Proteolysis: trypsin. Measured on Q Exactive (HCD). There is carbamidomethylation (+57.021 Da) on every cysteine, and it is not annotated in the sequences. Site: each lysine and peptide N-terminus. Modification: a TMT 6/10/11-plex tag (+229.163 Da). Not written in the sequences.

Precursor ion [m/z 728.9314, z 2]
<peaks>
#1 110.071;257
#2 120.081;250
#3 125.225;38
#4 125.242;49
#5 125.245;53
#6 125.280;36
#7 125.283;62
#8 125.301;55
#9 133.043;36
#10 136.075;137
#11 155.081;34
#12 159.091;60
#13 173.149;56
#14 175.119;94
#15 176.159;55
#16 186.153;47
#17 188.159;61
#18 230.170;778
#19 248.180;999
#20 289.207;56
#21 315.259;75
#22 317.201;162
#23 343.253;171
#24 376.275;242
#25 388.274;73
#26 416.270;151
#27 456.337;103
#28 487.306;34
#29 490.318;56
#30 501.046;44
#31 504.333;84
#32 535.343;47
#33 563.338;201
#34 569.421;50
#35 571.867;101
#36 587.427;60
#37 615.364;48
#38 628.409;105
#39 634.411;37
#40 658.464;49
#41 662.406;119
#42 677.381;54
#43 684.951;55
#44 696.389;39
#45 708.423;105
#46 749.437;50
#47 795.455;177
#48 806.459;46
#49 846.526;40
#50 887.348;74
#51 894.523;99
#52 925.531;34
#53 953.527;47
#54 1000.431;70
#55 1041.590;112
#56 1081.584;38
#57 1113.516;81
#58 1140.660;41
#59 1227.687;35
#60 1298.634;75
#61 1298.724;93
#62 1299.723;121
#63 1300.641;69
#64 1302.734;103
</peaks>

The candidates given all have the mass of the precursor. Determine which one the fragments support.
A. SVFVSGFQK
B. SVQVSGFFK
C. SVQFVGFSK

It is A, SVFVSGFQK.

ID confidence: confident, 99%
Annotated peaks: 120.081 [immonium F], 230.170 [intact tag], 289.207 [a1], 317.201 [b1], 376.275 [y1], 388.274 [a2], 416.270 [b2], 487.306 [y2-NH3], 504.333 [y2], 535.343 [a3], 563.338 [b3], 634.411 [a4], 662.406 [b4], 708.423 [y4], 749.437 [b5], 795.455 [y5], 806.459 [b6], 894.523 [y6], 925.531 [a7], 953.527 [b7], 1041.590 [y7], 1081.584 [b8], 1140.660 [y8]